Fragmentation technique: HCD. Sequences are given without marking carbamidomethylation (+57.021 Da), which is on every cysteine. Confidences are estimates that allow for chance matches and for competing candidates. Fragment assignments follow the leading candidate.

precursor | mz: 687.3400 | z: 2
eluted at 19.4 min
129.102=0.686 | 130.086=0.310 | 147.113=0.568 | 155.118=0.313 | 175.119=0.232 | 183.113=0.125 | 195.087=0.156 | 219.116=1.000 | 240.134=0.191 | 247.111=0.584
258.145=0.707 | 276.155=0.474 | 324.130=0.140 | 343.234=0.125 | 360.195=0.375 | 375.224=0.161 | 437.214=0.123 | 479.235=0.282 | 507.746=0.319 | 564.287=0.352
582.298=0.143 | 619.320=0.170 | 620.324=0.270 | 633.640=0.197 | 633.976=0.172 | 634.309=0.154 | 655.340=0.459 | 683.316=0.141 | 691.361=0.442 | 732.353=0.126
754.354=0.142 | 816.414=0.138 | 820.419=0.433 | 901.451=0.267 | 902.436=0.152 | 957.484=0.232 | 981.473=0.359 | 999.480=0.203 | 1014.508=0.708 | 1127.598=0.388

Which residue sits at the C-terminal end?
Lysine (K)

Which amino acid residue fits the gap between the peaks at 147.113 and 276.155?
The interval measures 129.042 and matches glutamate (E), residue mass 129.043.

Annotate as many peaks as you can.
129.102 is y1-H2O; 130.086 is y1-NH3; 147.113 is y1; 183.113 is b2-CH4SO; 195.087 is internal GH; 219.116 is a2; 247.111 is b2; 258.145 is y2-H2O; 276.155 is y2; 324.130 is internal GHE; 360.195 is b3; 375.224 is y3; 437.214 is internal LGHE; 479.235 is y9++; 507.746 is y10++; 564.287 is y11++; 619.320 is b6-CH4SO; 620.324 is y6; 655.340 is precursor-CH4SO++; 683.316 is b6; 691.361 is y7; 754.354 is b7

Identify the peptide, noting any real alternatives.
M(ox)VLGHEASGTVEK
Reliability: 99%

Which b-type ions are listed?
b2, b3, b6 and b7.

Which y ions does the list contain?
y1, y2, y3, y6, y7, y9, y10 and y11.

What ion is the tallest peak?
The ion a2 gives the peak at m/z 219.116; it corresponds to the first 2 residues (MV), charge 1+, minus CO.

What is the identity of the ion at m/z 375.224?
Ion: y3. m/z: 375.224. Corresponds to the last 3 residues (VEK), charge 1+.